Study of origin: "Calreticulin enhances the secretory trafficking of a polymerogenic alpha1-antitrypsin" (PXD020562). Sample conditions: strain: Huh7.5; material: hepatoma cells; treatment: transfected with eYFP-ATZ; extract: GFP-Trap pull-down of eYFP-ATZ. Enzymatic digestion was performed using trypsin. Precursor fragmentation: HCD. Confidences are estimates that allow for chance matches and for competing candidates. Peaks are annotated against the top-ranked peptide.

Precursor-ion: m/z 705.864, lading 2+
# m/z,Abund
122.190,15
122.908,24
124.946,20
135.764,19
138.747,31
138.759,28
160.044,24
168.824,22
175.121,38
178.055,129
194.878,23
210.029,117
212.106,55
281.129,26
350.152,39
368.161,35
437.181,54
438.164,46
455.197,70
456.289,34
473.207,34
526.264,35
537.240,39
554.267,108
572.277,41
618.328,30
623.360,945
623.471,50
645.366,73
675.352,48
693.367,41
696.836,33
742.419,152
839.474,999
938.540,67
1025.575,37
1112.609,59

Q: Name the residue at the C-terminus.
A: Lysine (K)

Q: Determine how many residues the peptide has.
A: The peptide has 15 residues.

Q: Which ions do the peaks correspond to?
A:
y7 645.366
y8 +P 742.419
y9 +P 839.474
y10 +V 938.540
y11 +S 1025.575
y12 +S 1112.609
b2 +NP 212.106
b5 +SSS 473.207
b6 +V 572.277
b3-H2O 281.129
b4-H2O 368.161
b5-H2O 455.197
b6-H2O 554.267

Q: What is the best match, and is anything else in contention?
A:
1. NPSSSVPPPSAGSVK (confidence 99%)

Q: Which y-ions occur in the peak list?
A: y7, y8, y9, y10, y11 and y12.